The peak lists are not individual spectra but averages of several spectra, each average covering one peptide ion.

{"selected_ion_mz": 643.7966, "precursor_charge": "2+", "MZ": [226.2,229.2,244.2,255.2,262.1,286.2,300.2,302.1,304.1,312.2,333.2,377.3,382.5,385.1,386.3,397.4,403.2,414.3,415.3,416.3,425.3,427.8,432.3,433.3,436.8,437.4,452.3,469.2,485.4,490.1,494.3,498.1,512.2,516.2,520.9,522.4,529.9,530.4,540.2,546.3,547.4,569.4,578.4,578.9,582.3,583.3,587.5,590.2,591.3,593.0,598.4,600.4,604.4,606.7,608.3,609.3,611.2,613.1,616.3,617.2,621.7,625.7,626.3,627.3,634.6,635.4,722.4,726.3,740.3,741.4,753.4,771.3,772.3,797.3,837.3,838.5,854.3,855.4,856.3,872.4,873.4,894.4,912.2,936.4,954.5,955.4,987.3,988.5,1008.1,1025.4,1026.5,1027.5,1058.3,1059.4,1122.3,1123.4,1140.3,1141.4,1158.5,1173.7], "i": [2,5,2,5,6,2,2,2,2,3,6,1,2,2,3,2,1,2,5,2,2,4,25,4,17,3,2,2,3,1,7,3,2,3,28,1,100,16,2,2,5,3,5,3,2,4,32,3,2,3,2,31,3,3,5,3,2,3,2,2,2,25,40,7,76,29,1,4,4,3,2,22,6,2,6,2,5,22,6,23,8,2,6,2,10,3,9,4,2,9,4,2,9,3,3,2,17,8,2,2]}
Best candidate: IDADTHSDVADK [confident, 99%]
PTMs: none
Molecular formula: C52H83N15O23
Bonds covered: 10 of 11
Species: Schizosaccharomyces pombe
Peak assignments: 529.9 is y10++; 634.6 is parent-H2O++; 587.5 is y11++; 520.9 is y10-H2O++; 432.3 is y4+; 872.4 is y8+; 771.3 is y7+; 855.4 is b8+; 1140.3 is b11+; 436.8 is y8++; 954.5 is b9+; 987.3 is y9+; 1058.3 is y10+; 1025.4 is b10+; 1141.4 is b11+ M+1; 873.4 is y8+ M+1; 856.3 is b8+ M+1; 262.1 is y2+; 772.3 is y7+ M+1; 837.3 is b8-H2O+; 333.2 is y3+; 854.3 is y8-H2O+; 547.4 is y5+; 229.2 is b2+; 740.3 is b7+; 1026.5 is b10+ M+1; 433.3 is y4+ M+1; 1059.4 is y10+ M+1; 955.4 is b9+ M+1; 498.1 is b5-H2O+; 516.2 is b5+; 753.4 is y7-H2O+; 616.3 is y6-H2O+; 414.3 is y4-H2O+

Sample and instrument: The sample originates from Schizosaccharomyces pombe. Fragmentation was done with CID. MS2 resolution: low (0.5 m/z tolerance).